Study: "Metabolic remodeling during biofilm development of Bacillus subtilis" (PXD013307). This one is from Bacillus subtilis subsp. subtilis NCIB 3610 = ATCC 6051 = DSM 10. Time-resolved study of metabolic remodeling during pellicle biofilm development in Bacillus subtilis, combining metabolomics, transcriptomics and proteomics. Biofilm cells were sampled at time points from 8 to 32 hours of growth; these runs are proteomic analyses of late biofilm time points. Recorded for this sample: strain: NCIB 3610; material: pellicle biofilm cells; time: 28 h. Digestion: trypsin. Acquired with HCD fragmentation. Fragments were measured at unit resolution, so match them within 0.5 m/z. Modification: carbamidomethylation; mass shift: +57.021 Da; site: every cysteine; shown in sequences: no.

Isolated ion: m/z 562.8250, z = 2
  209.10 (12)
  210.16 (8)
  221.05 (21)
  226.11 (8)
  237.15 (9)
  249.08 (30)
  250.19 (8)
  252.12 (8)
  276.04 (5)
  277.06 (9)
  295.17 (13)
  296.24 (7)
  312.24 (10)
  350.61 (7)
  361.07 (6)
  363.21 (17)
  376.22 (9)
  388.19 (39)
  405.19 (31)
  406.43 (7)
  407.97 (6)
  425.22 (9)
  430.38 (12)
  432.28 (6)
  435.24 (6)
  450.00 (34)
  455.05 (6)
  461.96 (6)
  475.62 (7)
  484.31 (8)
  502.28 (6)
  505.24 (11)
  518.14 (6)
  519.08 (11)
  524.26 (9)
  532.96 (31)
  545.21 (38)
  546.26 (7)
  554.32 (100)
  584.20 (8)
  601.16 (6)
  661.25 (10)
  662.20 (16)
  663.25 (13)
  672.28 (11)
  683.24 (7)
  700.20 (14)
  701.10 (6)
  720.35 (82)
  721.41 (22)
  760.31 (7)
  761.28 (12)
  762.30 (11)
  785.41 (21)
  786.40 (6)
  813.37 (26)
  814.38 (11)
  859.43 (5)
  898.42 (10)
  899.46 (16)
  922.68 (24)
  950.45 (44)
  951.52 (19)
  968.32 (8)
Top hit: (pyro)-QHRPVVIHR
Match confidence: near certain
Calculated mass: 1123.6363 Da | Matched intensity: 47% | Cleavages seen: 7 of 8 | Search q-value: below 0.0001 | Protein's organism: Bacillus subtilis | Measured neutral mass: 1123.635 Da
Annotated peaks: 221.05 -> a2; 249.08 -> b2; 295.17 -> y2-NH3; 312.24 -> y2 or y5²⁺; 350.61 -> b6²⁺; 388.19 -> b3-NH3; 405.19 -> b3; 425.22 -> y3; 484.31 -> b4-H2O; 502.28 -> b4; 524.26 -> y4; 584.20 -> b5-NH3; 601.16 -> b5; 672.28 -> a6; 683.24 -> b6-NH3; 700.20 -> b6; 701.10 -> b6 13C; 720.35 -> y6; 721.41 -> y6 13C; 785.41 -> a7; 813.37 -> b7; 814.38 -> b7 13C; 859.43 -> y7-NH3; 950.45 -> b8; 951.52 -> b8 13C